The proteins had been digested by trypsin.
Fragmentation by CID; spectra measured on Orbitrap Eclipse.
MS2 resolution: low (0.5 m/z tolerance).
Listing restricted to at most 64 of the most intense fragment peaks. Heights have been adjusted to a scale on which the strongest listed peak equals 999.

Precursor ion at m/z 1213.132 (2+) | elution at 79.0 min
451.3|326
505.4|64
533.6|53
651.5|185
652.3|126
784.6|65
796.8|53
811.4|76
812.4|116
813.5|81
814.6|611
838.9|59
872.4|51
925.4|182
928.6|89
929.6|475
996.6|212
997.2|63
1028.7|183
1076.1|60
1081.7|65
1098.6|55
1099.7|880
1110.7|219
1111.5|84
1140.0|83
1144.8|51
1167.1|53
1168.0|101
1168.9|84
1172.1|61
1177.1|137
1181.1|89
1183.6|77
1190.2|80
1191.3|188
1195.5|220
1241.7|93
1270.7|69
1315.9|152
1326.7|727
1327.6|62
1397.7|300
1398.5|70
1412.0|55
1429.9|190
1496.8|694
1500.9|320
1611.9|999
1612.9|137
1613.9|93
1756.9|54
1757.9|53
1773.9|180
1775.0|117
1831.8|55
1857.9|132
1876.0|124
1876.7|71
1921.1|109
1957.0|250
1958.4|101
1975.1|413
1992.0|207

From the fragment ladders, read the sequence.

The precursor, m/z 1213.132 with charge state 2+, has neutral mass 2424.249 Da.

For the y series, read from the C-terminus and start from water plus a proton (19.018):
y1 451.3: +432.3 = K(+304.21)
y3 651.5: +200.2 = a mass that would fit A + E, or L/I + S, or T + V
y4 814.6: +163.1 = Y
y5 929.6: +115.0 = D
y6 1028.7: +99.1 = V
y7 1099.7: +71.0 = A
y9 1315.9: +216.2 = a mass that would fit D + T, or E + S
y10 1429.9: +114.0 = N
y11 1500.9: +71.0 = A
y13 1773.9: +273.0 = a mass that would fit C(+57.02) + L/I, or S + W
y14 1921.1: +147.2 = F
y15 1992.0: +70.9 = A
Gap from the last y ion to MH+: 433.3 = E with the terminal +304.21

b-ion series, N-terminus onward, starting at 1.007 (a proton):
b2 505.4: +504.4 = a mass that would fit A + E, or L/I + S, or T + V, after taking off the terminal +304.21
b4 812.4: +307.0 = a mass that would fit C(+57.02) + F, or C(+57.02) + M(+15.99)
b5 925.4: +113.0 = L/I
b6 996.6: +71.2 = A
b7 1110.7: +114.1 = N
b9 1326.7: +216.0 = a mass that would fit D + T, or E + S
b10 1397.7: +71.0 = A
b11 1496.8: +99.1 = V
b12 1611.9: +115.1 = D
b14 1876.0: +264.1 = a mass that would fit T + Y
b15 1975.1: +99.1 = V
Going from the last b ion to the whole peptide (MH+ minus water): 432.1 = K(+304.21)

Joining the ladders at b 812.4 and y 1773.9: 160.0 = C(+57.02)
Joining the ladders at b 1876.0 and y 651.5: 101.2 = T

Together the steps give [TMTpro]-EAFC[Carbamidomethyl]LAN<216.0>AVDYTVK[TMTpro], with each open stretch written as its mass. Each L may be isoleucine.

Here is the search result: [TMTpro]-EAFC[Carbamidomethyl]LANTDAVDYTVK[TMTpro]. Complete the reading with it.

Gap 216.0 -> TD (216.075)
The whole peptide comes to 2424.249 Da, against 2424.249 measured.

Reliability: 99%
Identified fragments: {"451.3": "y1", "505.4": "b2", "533.6": "y2-NH3", "651.5": "y3", "784.6": "a4", "812.4": "b4", "814.6": "y4", "925.4": "b5", "929.6": "y5", "996.6": "b6", "1028.7": "y6", "1081.7": "y7-H2O", "1099.7": "y7", "1110.7": "b7", "1315.9": "y9", "1326.7": "b9", "1327.6": "b9 13C", "1397.7": "b10", "1398.5": "b10 13C", "1412.0": "y10-H2O", "1429.9": "y10", "1496.8": "b11", "1500.9": "y11", "1611.9": "b12", "1612.9": "b12 13C", "1756.9": "b13-H2O", "1773.9": "y13", "1775.0": "y13 13C", "1857.9": "b14-H2O", "1876.0": "b14", "1921.1": "y14", "1957.0": "b15-H2O", "1975.1": "b15", "1992.0": "y15"}